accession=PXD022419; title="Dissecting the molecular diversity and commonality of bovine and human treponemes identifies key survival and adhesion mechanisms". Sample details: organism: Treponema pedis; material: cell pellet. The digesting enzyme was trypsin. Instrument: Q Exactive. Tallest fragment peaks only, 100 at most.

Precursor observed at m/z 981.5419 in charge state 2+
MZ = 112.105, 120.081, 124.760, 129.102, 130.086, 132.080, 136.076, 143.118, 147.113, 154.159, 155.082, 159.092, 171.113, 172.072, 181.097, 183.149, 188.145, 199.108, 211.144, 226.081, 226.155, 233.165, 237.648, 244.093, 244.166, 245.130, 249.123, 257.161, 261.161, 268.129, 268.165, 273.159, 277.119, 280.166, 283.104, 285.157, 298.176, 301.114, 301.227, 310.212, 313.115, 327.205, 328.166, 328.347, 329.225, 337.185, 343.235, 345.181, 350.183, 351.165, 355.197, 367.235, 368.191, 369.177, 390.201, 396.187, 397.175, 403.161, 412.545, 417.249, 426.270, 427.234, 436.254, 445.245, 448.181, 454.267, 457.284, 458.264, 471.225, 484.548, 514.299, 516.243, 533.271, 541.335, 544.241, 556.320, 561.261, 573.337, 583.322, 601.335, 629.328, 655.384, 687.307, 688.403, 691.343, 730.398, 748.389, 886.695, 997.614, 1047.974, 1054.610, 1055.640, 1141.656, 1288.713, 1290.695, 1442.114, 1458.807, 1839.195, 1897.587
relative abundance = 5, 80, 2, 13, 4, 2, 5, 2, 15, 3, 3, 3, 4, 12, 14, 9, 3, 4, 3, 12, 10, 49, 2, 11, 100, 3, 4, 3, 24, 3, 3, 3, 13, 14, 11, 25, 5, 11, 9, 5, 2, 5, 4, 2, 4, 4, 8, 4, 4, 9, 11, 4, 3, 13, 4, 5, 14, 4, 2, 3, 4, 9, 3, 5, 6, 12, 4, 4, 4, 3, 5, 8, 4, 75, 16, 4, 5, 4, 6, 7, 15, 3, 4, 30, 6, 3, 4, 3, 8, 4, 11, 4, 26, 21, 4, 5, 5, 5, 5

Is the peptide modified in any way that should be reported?
Modifications to report: none.

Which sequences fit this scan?
  LFENGLFSGPIVFPTVPK (99%)

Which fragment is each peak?
120.081 is imm F, 129.102 is y(1)-H2O+, 130.086 is y(1)-NH3+, 143.118 is internal GL-CO, 147.113 is y(1)+, 155.082 is internal GP, 171.113 is internal GL, 172.072 is internal NG, 181.097 is internal PT-H2O, 183.149 is internal PI-CO, 199.108 is internal PT, 211.144 is internal PI, 226.081 is internal EN-H2O, 226.155 is y(2)-H2O+, 233.165 is a(2)+, 244.093 is internal EN, 244.166 is y(2)+, 245.130 is internal FP, 249.123 is internal FE-CO, 261.161 is b(2)+, 268.165 is internal GPI, 277.119 is internal FE, 280.166 is internal PTV-H2O, 283.104 is internal ENG-H2O, 285.157 is internal NGL, 298.176 is internal PTV, 301.114 is internal ENG, 310.212 is internal PIV, 343.235 is y(3)+, 355.197 is internal SGPI, 367.235 is internal GPIV, 390.201 is b(3)+, 426.270 is y(4)-H2O+, 445.245 is internal VFPT, 448.181 is internal FENG, 457.284 is internal PIVF, 533.271 is a(5)+, 541.335 is y(5)+, 544.241 is b(5)-NH3+, 561.261 is b(5)+, 655.384 is internal PIVFPT, 688.403 is y(6)+, 997.614 is y(9)+, 1054.610 is y(10)+, 1141.656 is y(11)+, 1288.713 is y(12)+, 1458.807 is y(14)+

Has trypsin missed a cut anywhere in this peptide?
There are none.